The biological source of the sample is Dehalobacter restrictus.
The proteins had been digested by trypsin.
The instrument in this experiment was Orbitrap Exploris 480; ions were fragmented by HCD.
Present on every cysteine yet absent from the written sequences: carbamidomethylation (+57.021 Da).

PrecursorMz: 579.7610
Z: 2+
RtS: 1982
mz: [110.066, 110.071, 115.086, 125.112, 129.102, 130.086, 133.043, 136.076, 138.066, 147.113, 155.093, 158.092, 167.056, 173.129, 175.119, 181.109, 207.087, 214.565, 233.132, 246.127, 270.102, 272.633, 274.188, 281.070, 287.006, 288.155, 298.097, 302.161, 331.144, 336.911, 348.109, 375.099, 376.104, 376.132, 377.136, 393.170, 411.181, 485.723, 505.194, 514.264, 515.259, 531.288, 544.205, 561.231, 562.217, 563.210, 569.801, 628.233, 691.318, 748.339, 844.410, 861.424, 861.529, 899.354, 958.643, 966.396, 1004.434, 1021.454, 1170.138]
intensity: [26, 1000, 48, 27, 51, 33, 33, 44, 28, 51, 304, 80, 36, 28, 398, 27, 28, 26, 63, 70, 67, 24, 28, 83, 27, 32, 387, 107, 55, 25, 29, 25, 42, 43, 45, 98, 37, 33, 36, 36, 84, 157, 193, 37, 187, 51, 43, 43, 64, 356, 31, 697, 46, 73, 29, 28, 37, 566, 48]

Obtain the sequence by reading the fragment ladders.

The precursor has m/z 579.7610 and charge 2+, which gives a neutral mass of 1157.507 Da.

Take water plus a proton (19.018) as the start and read the y series from the C-terminus:
y1 175.119: +156.101 = R
y 531.288: +356.169 = an unresolved gap
y 691.318: +160.030 = C(+57.02)
y 748.339: +57.021 = G
y 861.424: +113.085 = L/I
y 1021.454: +160.030 = C(+57.02)
From the end of the y ladder to the whole peptide (MH+): 137.06 = H

Series: b; read from: N-terminus; start: a proton (1.007):
b2 298.097: +297.090 = a gap that could be C(+57.02) + H
b3 411.181: +113.084 = L/I
b5 628.233: +217.052 = a gap that could be C(+57.02) + G

So far the sequence reads HCLGC[356.169]R, with masses in place of the unread parts. Leu and Ile weigh the same, so both are written L.

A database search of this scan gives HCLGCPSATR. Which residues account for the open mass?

356.169: PSAT, 356.170 by calculation
Total: 1157.507 Da calculated, 1157.507 Da from the precursor.

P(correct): 0.99
Marked peaks: 175.119 y1, 531.288 y5, 691.318 y6, 748.339 y7, 861.424 y8, 1021.454 y9, 298.097 b2, 411.181 b3, 628.233 b5, 158.092 y1-NH3, 514.264 y5-NH3, 1004.434 y9-NH3, 393.170 b3-H2O, 966.396 b9-H2O, 270.102 a2, 331.144 int(CLG), 110.071 H immonium, 133.043 C(cam) immonium